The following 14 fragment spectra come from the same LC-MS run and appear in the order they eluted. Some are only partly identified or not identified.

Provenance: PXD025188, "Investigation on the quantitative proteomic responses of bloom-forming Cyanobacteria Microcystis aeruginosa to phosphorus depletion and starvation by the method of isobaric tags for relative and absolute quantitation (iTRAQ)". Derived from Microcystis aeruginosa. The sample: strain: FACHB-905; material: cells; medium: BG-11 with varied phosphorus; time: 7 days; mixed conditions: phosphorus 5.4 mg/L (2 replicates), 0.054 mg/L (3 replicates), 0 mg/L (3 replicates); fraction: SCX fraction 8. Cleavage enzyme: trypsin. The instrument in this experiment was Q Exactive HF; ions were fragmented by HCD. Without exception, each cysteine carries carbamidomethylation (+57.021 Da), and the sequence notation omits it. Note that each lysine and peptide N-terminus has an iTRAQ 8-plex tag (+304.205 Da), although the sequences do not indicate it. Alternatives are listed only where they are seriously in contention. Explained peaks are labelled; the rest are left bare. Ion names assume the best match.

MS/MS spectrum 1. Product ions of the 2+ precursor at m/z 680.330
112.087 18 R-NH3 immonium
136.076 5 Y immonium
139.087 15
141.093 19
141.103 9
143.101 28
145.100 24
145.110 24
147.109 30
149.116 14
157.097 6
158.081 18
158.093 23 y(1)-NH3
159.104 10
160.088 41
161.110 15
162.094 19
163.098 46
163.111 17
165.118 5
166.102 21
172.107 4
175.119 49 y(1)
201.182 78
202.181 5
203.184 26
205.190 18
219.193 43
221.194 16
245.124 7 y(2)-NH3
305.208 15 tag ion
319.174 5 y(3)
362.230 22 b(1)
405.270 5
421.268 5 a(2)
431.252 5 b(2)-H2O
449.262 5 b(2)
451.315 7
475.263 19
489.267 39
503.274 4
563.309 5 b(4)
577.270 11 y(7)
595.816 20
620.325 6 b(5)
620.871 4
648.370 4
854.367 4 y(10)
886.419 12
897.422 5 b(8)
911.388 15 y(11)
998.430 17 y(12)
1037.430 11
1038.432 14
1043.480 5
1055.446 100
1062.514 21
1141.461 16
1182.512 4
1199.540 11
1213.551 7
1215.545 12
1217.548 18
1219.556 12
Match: GSGGGYGGGSGSR, 99%
Molecular formula: C47[13C]7H86N19[15N]O21 | Matched intensity: 20%

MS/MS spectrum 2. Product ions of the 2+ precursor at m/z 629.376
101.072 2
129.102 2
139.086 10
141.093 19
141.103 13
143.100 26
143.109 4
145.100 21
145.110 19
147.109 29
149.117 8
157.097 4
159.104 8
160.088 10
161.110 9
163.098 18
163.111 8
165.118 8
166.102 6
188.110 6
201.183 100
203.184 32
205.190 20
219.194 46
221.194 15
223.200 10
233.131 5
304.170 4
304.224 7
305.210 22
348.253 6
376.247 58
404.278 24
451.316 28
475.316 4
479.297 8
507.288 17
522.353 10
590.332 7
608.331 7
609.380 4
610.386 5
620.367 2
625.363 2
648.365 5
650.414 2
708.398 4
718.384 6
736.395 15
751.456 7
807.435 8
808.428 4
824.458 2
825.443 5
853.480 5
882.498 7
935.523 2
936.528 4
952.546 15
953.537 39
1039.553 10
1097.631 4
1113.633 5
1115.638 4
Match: no confident match

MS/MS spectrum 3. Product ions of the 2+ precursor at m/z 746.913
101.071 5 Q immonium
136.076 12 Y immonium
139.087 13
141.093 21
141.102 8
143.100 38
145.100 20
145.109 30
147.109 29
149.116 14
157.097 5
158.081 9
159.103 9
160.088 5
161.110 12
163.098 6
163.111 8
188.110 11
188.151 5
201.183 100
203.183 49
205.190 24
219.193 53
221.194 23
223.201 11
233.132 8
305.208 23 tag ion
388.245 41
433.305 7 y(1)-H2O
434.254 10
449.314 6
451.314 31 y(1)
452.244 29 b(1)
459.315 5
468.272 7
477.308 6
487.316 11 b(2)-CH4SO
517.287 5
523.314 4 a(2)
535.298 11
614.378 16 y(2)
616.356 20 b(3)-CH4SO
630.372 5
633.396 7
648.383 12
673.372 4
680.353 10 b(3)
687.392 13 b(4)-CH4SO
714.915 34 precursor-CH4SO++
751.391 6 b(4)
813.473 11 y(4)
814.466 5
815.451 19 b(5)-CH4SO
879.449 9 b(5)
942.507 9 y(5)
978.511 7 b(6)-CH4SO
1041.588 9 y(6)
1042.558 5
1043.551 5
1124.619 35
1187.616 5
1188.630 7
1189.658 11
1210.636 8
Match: M[+15.9949]VEAQYK, 90%
Molecular formula: C52[13C]14H109N15[15N]2O19S | Matched intensity: 28%

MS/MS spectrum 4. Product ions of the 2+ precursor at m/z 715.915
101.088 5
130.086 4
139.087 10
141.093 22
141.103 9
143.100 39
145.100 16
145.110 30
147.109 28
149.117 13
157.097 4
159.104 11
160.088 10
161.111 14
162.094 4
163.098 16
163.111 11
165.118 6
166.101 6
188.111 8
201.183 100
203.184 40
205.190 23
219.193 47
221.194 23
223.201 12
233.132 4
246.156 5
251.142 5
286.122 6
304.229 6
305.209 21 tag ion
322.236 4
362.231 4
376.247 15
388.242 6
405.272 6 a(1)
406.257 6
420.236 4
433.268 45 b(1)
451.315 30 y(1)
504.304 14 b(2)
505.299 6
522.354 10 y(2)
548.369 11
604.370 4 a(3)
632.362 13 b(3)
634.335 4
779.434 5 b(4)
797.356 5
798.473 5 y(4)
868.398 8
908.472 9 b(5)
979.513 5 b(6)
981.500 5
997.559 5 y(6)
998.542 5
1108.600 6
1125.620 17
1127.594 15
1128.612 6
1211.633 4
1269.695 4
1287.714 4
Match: QAQFEAK isolated at M+1, 98%
Molecular formula: C50[13C]14H104N16[15N]2O18 | Matched intensity: 20%

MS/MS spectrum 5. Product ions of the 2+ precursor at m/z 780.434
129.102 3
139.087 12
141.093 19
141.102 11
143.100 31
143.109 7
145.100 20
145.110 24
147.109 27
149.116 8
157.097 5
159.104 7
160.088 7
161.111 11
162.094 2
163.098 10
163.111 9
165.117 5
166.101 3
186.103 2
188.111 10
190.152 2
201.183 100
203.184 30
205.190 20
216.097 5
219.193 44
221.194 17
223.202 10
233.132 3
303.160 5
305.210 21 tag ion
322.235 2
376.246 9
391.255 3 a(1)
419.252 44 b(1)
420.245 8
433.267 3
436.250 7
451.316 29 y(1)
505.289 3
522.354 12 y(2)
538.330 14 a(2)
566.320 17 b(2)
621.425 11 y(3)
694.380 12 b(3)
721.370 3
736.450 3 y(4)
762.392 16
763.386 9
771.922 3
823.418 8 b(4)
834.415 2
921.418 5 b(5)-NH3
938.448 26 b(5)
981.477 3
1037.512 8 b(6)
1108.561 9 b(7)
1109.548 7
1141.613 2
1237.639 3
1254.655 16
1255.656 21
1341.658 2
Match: NFQEDVAK isolated at M+1, 99%
Molecular formula: C55[13C]14H111N17[15N]2O21 | Matched intensity: 27%

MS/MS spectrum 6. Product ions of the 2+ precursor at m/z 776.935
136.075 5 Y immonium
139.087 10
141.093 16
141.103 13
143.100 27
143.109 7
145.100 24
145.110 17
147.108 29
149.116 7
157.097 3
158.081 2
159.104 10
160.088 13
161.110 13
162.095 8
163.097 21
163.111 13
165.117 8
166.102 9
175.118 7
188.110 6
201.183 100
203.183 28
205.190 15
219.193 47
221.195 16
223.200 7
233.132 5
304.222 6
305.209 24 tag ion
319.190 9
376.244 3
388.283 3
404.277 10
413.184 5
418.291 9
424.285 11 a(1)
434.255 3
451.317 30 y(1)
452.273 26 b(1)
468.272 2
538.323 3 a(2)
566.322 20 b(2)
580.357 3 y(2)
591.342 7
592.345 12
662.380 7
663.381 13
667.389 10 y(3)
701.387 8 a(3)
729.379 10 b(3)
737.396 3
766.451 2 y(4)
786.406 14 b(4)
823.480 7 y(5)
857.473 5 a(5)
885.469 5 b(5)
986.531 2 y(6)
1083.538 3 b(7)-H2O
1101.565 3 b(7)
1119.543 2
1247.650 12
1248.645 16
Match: FNYGVSEK isolated at M+1, 99%
Molecular formula: C57[13C]14H110N16[15N]2O20 | Matched intensity: 24%

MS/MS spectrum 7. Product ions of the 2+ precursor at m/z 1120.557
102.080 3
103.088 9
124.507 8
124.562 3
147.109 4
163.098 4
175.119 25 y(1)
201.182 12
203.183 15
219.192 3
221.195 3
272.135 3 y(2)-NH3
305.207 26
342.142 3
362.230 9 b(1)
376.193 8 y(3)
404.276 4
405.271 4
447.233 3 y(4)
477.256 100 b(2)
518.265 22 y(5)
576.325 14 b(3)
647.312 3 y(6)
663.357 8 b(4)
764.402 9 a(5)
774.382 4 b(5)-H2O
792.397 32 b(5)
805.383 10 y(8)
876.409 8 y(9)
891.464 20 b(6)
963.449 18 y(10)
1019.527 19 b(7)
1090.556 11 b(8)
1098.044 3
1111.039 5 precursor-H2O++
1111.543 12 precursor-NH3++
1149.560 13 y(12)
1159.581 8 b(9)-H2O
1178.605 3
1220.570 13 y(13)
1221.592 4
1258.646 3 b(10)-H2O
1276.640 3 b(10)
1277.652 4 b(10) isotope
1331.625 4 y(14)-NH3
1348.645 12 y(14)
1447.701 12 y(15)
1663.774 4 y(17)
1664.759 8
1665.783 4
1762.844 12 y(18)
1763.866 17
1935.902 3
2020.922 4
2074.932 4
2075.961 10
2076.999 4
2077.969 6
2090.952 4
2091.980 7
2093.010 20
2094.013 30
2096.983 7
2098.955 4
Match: GDVSEVQASVSAGTEAASNR isolated at M+1, 99%
Molecular formula: C83[13C]7H151N28[15N]O37 | Matched intensity: 64%

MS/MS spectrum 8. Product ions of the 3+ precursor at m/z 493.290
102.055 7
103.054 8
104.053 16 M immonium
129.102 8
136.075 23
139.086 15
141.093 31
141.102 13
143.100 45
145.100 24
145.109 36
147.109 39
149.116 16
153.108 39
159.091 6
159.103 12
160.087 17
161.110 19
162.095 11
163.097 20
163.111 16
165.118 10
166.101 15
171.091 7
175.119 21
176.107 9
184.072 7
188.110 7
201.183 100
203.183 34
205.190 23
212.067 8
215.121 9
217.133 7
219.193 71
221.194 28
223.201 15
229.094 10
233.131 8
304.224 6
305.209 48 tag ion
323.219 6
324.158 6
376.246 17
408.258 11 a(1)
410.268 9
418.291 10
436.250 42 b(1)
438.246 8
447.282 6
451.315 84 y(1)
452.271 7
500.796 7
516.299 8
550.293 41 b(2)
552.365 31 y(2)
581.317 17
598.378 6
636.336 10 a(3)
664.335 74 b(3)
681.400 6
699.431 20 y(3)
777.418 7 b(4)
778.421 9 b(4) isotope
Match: MNNIFTK isolated at M+2, 99%
Molecular formula: C52[13C]14H110N16[15N]2O17S | Matched intensity: 30%

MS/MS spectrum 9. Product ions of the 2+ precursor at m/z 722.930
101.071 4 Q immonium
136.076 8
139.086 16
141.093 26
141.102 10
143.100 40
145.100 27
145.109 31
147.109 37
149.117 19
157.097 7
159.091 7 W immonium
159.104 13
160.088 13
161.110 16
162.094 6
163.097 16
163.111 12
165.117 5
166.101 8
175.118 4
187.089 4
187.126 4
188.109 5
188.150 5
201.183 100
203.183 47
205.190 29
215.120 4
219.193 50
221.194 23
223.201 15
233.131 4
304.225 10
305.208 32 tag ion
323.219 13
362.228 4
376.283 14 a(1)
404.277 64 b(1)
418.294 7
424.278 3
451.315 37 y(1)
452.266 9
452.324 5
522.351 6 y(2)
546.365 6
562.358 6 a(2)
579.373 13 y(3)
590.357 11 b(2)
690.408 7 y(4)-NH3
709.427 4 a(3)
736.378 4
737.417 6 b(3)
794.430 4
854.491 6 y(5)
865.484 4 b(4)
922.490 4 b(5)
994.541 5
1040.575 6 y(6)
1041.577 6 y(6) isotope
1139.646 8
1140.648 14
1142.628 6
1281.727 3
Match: VWFQGAK isolated at M+1, 99%
Molecular formula: C55[13C]14H106N16[15N]2O15 | Matched intensity: 25%

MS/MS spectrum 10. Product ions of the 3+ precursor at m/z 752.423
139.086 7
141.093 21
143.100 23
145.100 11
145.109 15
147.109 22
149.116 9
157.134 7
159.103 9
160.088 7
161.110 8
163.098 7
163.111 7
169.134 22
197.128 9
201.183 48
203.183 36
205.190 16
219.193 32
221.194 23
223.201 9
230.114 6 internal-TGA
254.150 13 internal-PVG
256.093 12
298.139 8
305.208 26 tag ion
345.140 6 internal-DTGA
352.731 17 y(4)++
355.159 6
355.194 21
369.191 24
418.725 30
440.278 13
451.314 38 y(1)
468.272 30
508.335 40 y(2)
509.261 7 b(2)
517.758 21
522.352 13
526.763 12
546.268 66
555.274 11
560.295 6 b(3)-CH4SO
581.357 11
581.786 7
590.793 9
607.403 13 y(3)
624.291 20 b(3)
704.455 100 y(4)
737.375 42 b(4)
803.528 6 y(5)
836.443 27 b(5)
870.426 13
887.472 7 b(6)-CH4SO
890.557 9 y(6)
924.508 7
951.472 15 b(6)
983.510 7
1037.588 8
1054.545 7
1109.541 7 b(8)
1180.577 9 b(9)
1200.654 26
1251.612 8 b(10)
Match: GM[+15.9949]DIVDTGAAISVPVGK isolated at M+1, 99%
Molecular formula: C84[13C]14H168N24[15N]2O31S | Matched intensity: 37%

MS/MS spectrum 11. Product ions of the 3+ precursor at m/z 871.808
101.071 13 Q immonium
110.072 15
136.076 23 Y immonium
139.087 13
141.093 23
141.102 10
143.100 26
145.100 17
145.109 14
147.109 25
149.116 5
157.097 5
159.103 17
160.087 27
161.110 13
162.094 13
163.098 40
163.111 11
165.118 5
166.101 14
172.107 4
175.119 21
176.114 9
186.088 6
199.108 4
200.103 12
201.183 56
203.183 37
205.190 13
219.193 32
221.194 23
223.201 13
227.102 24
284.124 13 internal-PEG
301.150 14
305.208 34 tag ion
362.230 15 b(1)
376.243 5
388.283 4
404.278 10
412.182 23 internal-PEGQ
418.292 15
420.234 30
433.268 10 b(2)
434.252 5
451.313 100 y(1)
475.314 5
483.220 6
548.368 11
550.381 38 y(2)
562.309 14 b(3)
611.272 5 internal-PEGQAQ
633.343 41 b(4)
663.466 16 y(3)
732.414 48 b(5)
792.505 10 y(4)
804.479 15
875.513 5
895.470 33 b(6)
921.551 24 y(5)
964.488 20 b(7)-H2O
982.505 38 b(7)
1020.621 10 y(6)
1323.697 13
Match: GAEAVYSPEGQAQVEELVK isolated at M+1, 98%
Molecular formula: C101[13C]14H186N28[15N]2O38 | Matched intensity: 43%

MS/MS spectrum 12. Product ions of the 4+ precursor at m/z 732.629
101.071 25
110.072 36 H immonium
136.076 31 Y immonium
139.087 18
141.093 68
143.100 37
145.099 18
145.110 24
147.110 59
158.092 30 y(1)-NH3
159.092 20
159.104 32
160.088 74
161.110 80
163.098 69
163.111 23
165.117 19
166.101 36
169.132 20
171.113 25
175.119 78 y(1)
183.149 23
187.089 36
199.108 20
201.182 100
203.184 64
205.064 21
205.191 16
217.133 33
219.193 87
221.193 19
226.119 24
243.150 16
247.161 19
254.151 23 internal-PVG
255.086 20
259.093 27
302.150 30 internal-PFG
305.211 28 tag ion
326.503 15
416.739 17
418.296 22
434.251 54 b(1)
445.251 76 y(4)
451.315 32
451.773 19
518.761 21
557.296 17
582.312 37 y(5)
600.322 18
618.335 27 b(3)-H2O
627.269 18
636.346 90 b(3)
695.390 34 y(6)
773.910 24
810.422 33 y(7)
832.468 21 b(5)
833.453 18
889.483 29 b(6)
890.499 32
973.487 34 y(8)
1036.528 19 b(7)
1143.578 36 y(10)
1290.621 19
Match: ETTPVGM[+15.9949]FAVANPFGLYDLHGNVR isolated at M+2, 95%
Molecular formula: C125[13C]7H201N34[15N]O38S | Matched intensity: 34%

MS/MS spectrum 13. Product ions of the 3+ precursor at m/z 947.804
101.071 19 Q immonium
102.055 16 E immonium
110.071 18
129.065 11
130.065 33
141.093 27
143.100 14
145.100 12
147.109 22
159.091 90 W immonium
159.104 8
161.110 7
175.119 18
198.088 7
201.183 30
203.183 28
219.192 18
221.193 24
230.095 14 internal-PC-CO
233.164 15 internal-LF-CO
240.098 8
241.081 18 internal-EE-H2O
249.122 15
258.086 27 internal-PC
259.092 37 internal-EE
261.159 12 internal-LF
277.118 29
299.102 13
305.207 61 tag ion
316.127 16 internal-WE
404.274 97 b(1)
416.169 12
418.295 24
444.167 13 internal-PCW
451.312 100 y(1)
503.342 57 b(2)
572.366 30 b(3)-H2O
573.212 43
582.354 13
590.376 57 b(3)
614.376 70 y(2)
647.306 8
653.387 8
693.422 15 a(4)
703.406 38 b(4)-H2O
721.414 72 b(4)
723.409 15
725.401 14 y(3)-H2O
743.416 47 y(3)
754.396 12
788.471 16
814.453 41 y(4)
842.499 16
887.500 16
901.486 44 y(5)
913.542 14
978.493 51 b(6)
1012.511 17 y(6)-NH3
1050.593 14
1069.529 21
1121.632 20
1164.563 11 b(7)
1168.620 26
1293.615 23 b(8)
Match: VVSMPCWELFEEQSAEYK isolated at M+1, 98%
Molecular formula: C114[13C]14H194N28[15N]2O38S2 | Matched intensity: 64%

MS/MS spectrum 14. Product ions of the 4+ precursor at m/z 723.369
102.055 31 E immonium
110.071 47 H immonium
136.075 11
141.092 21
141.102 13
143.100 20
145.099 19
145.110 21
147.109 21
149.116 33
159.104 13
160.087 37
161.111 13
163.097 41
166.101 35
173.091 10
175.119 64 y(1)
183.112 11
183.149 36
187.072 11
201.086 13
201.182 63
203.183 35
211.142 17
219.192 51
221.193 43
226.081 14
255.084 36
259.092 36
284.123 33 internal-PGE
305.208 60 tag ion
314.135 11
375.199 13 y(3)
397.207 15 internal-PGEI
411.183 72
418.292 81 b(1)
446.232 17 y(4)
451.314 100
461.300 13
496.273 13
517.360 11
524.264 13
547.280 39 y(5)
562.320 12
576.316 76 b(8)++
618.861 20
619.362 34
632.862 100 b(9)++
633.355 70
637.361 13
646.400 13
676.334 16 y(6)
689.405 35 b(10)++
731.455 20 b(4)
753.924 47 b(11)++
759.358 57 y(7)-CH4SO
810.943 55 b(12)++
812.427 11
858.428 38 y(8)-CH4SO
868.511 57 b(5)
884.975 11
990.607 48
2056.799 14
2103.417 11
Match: ILEAHPGEILENFAEVM[+15.9949]ETAAER isolated at M+1, 98%
Molecular formula: C119[13C]7H201N32[15N]O42S | Matched intensity: 44%